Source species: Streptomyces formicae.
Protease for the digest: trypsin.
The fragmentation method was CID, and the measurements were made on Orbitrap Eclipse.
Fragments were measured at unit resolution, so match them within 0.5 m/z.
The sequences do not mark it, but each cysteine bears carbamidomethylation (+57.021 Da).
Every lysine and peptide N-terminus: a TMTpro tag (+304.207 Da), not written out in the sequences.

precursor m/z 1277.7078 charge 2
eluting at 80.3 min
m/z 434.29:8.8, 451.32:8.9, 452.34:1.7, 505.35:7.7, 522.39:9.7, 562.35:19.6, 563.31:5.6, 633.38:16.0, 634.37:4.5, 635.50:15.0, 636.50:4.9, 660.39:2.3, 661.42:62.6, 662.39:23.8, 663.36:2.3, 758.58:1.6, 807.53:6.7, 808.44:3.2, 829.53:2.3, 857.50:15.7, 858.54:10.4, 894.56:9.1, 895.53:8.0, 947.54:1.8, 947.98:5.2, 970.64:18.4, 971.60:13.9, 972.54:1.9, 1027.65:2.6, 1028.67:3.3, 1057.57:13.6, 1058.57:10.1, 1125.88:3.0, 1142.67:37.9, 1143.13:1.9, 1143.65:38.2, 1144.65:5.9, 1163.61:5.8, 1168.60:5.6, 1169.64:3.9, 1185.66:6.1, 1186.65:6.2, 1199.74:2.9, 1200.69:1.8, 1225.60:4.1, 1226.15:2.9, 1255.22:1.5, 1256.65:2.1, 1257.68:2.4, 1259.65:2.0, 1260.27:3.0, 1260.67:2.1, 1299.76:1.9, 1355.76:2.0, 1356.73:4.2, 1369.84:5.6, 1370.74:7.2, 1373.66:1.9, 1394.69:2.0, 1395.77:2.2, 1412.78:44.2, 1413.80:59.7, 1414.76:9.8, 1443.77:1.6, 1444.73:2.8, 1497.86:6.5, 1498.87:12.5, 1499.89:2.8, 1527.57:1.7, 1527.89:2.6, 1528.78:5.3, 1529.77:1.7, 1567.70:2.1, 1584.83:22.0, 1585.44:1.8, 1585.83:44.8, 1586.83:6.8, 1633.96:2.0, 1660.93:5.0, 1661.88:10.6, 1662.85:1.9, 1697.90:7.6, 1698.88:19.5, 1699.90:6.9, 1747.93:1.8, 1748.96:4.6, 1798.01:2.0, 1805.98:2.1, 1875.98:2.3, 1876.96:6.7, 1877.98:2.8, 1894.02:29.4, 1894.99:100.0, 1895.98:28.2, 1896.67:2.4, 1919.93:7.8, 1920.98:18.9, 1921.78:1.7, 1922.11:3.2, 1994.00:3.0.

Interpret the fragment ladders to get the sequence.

Charge 2+ and m/z 1277.7078 put the neutral mass of the precursor at 2553.401 Da.

y ladder, starting at 19.018 for water plus a proton, read from the C-terminus:
y1 451.32: +432.30 = K(+304.21)
y2 522.39: +71.07 = A
y3 635.50: +113.11 = L/I
y5 807.53: +172.03 = possibly A + T, or D + G
y6 894.56: +87.03 = S
y7 1057.57: +163.01 = Y
y8 1185.66: +128.09 = Q
y 1412.78: +227.12 = possibly A + R, or L/I + N, or Q + V
y 1527.89: +115.11 = D
y 1584.83: +56.94 = G
y 1697.90: +113.07 = L/I
y 1894.02: +196.12 = possibly P + V
From: last y ion; to: whole peptide (MH+); difference: 660.39 = residues left unassigned

Series: b; read from: N-terminus; start: a proton (1.007):
b1 434.29: +433.28 = E with the terminal +304.21
b 562.35: +128.06 = possibly Q, or A + G
b 661.42: +99.07 = V
b 857.50: +196.08 = possibly P + V
b 970.64: +113.14 = L/I
b 1027.65: +57.01 = G
b 1142.67: +115.02 = D
b 1199.74: +57.07 = G
b 1256.65: +56.91 = G
b 1369.84: +113.19 = L/I
b 1497.86: +128.02 = Q
b 1660.93: +163.07 = Y
b 1747.93: +87.00 = S
b 1919.93: +172.00 = possibly A + T, or D + G
From the end of the b ladder to the whole peptide (MH+, less water): 616.47 = residues left unassigned

Putting the steps together: E<128.06>V<196.08>LGDGGLQYS<172.00>LAK. This is not a full sequence. Read L as L or I.

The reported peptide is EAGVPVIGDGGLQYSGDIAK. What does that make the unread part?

AG weighs 128.059, for the gap of 128.06.
PV weighs 196.121, for the gap of 196.08.
GD weighs 172.048, for the gap of 172.00.
Calculated mass 2553.394 Da; observed 2553.401 Da.

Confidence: secure
Peak labels: y1+ = 451.32 | y2+ = 522.39 | y3+ = 635.50 | y5+ = 807.53 | y6+ = 894.56 | y7+ = 1057.57 | y8+ = 1185.66 | y11+ = 1412.78 | y12+ = 1527.89 | y13+ = 1584.83 | y14+ = 1697.90 | y16+ = 1894.02 | b1+ = 434.29 | b3+ = 562.35 | b4+ = 661.42 | b6+ = 857.50 | b7+ = 970.64 | b8+ = 1027.65 | b9+ = 1142.67 | b10+ = 1199.74 | b11+ = 1256.65 | b12+ = 1369.84 | b13+ = 1497.86 | b14+ = 1660.93 | b15+ = 1747.93 | b17+ = 1919.93 | y8-NH3+ = 1168.60 | y11-NH3+ = 1395.77 | y16-H2O+ = 1875.98 | y16-NH3+ = 1876.96 | a4+ = 633.38 | a6+ = 829.53 | y1+ 13C = 452.34 | b3+ 13C = 563.31 | y3+ 13C = 636.50 | b4+ 13C = 662.39 | y5+ 13C = 808.44 | b6+ 13C = 858.54 | b7+ 13C = 971.60 | y7+ 13C = 1058.57 | y8-NH3+ 13C = 1169.64 | b10+ 13C = 1200.69 | y16-NH3+ 13C = 1877.98